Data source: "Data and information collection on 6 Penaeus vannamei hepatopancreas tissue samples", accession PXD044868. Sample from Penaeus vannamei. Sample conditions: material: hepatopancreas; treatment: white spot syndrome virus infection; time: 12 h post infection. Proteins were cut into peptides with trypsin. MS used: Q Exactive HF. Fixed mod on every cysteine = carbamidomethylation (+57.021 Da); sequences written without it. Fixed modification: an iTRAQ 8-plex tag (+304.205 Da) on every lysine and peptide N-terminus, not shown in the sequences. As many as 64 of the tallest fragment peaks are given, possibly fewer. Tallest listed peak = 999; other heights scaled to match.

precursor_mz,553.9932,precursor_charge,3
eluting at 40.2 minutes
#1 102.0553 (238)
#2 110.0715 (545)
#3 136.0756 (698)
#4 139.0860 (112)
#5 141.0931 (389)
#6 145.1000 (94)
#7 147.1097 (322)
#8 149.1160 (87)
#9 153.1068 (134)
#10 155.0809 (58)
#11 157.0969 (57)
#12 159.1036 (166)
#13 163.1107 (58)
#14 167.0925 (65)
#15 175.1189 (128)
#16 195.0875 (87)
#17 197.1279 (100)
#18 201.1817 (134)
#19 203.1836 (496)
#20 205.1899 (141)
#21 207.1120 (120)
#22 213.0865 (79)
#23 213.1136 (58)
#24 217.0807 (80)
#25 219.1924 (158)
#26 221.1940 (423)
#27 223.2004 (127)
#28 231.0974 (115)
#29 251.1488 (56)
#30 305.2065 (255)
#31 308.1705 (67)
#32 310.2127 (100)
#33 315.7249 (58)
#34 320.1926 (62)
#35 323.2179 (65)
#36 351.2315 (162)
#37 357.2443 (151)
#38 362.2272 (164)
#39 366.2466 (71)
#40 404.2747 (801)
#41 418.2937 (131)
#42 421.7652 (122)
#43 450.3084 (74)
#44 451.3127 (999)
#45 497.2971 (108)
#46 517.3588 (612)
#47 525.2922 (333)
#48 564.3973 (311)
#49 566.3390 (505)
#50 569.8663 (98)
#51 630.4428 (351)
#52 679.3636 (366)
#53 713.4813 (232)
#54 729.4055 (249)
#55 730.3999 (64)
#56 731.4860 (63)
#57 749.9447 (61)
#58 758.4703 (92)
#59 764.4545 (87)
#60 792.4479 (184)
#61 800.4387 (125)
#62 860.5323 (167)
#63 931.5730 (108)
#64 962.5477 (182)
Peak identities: 451.3127 (y1), 566.3390 (y2), 729.4055 (y3), 800.4387 (y4), 404.2747 (b1), 517.3588 (b2), 630.4428 (b3), 731.4860 (b4), 860.5323 (b5), 931.5730 (b6), 713.4813 (b4-H2O), 102.0553 (imm(E)), 136.0756 (imm(Y))
Match: VILTEAYDK
Match probability: 99%
Calculated monoisotopic mass: 1658.9704 Da
Intensity explained: 40%
Bonds covered: 8 of 8
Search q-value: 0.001
Specificity: one end was not made by the enzyme